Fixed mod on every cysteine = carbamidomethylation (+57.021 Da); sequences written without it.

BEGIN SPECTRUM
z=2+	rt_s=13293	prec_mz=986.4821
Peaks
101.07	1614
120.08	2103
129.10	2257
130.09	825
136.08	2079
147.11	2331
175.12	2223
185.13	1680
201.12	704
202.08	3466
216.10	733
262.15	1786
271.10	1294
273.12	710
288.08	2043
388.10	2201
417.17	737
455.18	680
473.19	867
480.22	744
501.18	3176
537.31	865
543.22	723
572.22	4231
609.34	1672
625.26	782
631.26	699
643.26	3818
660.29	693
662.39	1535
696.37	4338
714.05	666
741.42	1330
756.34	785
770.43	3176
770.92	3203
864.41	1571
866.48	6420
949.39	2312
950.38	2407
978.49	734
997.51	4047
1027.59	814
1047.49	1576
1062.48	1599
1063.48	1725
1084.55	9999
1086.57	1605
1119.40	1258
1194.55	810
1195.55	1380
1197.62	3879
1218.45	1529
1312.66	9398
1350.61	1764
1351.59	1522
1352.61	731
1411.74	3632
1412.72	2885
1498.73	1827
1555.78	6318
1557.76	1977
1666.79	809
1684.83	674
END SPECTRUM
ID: NSSQGSVDLSMGLSSFISR (confident, 99%)
Mods: none; Chemical formula: C81H134N24O31S; Mass error: +6.5 ppm; From protein: Forkhead box protein K1 (FOXK1, P85037); Species: Homo sapiens
Fragment ions: 101.07 immonium Q; 120.08 immonium F; 175.12 y(1); 201.12 internal-LS; 202.08 b(2); 216.10 internal-SQ; 262.15 y(2); 271.10 b(3)-H2O; 273.12 internal-SQG; 417.17 b(4); 543.22 b(6)-H2O; 609.34 y(5); 660.29 b(7); 696.37 y(6); 866.48 y(8); 997.51 y(9); 1084.55 y(10); 1197.62 y(11); 1312.66 y(12); 1411.74 y(13); 1555.78 y(15)

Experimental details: Species of origin: Homo sapiens. Sample conditions: strain: HCC1937; material: cells; extract: HLA class I bound peptides (immunoprecipitation); method: Q Exactive. These are HCD spectra.